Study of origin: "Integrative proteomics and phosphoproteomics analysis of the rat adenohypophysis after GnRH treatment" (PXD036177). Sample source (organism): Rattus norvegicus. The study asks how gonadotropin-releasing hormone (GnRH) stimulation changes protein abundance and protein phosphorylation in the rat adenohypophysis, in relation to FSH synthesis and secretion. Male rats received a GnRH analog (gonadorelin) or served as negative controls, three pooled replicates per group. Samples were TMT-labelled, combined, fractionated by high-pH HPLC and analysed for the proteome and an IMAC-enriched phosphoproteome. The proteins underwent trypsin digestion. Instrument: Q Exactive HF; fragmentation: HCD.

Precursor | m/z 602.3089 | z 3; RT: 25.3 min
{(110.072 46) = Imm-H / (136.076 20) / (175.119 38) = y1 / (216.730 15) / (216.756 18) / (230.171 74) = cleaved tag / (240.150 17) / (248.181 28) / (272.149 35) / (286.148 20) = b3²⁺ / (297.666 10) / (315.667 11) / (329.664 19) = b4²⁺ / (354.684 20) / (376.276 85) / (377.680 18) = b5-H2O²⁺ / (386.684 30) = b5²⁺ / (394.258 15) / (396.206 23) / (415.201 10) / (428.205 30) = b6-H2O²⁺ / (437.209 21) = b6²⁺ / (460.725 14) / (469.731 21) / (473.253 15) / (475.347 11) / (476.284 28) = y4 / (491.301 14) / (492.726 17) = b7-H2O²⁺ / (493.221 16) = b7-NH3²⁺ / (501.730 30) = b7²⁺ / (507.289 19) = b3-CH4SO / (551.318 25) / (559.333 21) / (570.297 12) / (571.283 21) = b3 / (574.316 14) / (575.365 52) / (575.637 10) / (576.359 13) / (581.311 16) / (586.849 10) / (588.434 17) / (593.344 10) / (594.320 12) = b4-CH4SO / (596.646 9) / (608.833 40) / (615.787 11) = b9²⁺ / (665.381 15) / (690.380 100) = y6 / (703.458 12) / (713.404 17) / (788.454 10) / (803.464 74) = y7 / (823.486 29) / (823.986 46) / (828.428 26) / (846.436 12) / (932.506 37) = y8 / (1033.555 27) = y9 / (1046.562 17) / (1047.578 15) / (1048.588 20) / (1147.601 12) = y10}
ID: [TMT6plex]-M[Oxidation]GHSNTEIDVTSLR, firm, 98%
Modified residues: a TMT 6/10/11-plex tag on the N-terminus and oxidation on M1 | Bond coverage: 9 of 13 | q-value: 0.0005 | Taxon: Rattus norvegicus | Cleavage: one end was not made by the enzyme | Order taken from the database: M1-H3, T11-L13